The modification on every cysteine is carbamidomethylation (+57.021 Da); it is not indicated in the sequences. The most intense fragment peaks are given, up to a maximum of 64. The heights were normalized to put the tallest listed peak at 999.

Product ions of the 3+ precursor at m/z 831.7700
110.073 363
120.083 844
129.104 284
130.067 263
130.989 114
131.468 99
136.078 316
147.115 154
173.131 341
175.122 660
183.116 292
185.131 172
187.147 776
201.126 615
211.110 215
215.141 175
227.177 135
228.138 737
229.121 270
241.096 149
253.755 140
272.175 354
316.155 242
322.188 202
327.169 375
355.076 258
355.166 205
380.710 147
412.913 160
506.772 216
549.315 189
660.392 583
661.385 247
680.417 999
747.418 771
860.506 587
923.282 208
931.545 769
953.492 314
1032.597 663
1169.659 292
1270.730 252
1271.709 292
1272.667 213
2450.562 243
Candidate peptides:
1) LNGSLDFFSLETHTALSPLQFR 0.90
Cleavages seen: 9 of 21
From protein: Sterol regulatory element-binding protein cleavage-activating protein (SCAP, Q12770)
Protein positions: 1025-1046
Organism: Homo sapiens
Measured neutral mass: 2492.288 Da
Peak identities:
ion	m/z
H immonium	110.073
F immonium	120.083
int. SL-CO	173.131
y1	175.122
int. SL-H2O	183.116
int. AL	185.131
int. SL	201.126
b2-NH3	211.110
b2	228.138
int. LD	229.121
int. SLD	316.155
y2	322.188
b4-NH3	355.166
y5	660.392
y6	747.418
y7	860.506
y8	931.545
y9	1032.597
y10	1169.659

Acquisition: In terms of species, the sample is from Homo sapiens. The digestion used trypsin. The fragments were produced by HCD.